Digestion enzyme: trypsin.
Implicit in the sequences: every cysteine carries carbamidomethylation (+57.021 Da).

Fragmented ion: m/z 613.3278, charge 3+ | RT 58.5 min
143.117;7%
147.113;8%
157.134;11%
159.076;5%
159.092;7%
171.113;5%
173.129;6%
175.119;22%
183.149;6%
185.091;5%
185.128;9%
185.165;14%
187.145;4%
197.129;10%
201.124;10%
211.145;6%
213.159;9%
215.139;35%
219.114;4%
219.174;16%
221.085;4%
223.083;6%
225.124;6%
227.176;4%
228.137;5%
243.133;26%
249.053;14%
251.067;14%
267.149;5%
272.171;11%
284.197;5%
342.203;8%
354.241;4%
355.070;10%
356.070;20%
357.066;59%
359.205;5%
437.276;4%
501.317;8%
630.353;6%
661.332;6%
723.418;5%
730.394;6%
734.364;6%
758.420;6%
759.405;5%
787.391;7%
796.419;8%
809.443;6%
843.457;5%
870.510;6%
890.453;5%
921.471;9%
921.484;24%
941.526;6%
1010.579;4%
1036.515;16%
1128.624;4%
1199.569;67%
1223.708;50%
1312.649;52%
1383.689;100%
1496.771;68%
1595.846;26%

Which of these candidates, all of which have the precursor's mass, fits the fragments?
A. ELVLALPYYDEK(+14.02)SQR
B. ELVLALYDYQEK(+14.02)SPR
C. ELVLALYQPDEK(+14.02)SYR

The answer is ELVLALYDYQEK(+14.02)SPR, option B.

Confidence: 0.90
Annotation: 157.134 is internal-LA-28, 175.119 is y1, 185.091 is internal-SP, 185.128 is internal-LA, 185.165 is internal-LV-28, 213.159 is internal-LV, 215.139 is a2, 225.124 is b2-18, 243.133 is b2, 272.171 is y2, 284.197 is internal-VLA, 342.203 is b3, 359.205 is y3, 437.276 is b4-18, 501.317 is y4, 630.353 is y5, 758.420 is y6, 921.484 is y7, 1036.515 is y8, 1199.569 is y9, 1312.649 is y10, 1383.689 is y11, 1496.771 is y12, 1595.846 is y13